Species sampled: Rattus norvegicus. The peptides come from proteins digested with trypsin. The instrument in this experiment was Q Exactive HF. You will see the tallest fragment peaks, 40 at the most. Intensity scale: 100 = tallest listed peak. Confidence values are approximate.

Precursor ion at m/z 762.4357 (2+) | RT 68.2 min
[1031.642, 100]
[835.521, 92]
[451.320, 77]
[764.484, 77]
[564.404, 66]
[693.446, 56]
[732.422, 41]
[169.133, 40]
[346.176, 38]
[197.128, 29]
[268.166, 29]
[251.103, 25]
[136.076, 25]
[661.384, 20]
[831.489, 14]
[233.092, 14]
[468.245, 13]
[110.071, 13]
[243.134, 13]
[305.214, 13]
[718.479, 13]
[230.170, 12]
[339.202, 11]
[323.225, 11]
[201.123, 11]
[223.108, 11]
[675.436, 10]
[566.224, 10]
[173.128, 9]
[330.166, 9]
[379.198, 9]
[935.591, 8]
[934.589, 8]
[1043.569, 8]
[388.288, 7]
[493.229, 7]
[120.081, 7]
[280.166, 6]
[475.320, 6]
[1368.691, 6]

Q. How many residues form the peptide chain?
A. Peptide length = 11 residues.

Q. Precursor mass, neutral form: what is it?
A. The m/z less the proton mass (1.00728), all multiplied by 2, is 1522.857 Da.

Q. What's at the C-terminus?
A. K = lysine.

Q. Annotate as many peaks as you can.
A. y1 +K[+304.2071] (451.320); y2 +L (564.404); y3 +E (693.446); y4 +A (764.484); y5 +A (835.521); y6 +V (934.589); y7 +P (1031.642); b2 +YS (251.103); b4 +LE (493.229); y3-H2O (675.436); b2-H2O (233.092); b3-H2O (346.176); a2 (223.108); internal PV-CO (169.133); internal SL-CO (173.128); internal PV (197.128); internal SL (201.123); internal LE (243.134); internal PVA (268.166); internal SLE (330.166); internal PVAA (339.202); internal PVAAE (468.245); immonium Y (136.076); tag ion (305.214); y6 M+1 (935.591)

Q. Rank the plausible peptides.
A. YSLEPVAAELK[+304.2071]
Match probability: 99%
Also possible: n/a